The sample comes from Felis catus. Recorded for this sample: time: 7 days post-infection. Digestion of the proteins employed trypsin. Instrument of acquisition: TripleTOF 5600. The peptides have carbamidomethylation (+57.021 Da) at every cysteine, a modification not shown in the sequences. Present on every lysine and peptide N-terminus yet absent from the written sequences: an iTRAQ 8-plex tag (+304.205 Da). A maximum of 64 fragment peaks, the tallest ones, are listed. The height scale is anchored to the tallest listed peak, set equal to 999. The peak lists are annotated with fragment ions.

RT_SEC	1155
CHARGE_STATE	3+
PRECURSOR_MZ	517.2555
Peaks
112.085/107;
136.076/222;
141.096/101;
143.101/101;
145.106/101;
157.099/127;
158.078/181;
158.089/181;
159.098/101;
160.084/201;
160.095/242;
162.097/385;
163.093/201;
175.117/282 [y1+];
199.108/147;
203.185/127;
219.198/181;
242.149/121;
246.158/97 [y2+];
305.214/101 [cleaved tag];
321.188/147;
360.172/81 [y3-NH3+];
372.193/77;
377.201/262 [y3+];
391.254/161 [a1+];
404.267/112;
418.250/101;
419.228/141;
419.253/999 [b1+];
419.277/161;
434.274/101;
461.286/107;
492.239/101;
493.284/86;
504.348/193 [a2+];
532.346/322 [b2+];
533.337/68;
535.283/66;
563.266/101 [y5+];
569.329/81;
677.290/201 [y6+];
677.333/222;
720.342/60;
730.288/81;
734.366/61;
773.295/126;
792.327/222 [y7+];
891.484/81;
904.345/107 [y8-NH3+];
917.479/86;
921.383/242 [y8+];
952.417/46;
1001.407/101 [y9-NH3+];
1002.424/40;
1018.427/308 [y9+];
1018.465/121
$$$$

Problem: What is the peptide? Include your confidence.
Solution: NIPEDNADMAR, 99%

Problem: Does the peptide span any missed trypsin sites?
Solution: Zero missed sites.

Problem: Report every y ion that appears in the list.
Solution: y1, y2, y3, y5, y6, y7, y8 and y9.

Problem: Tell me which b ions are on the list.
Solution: b1 and b2.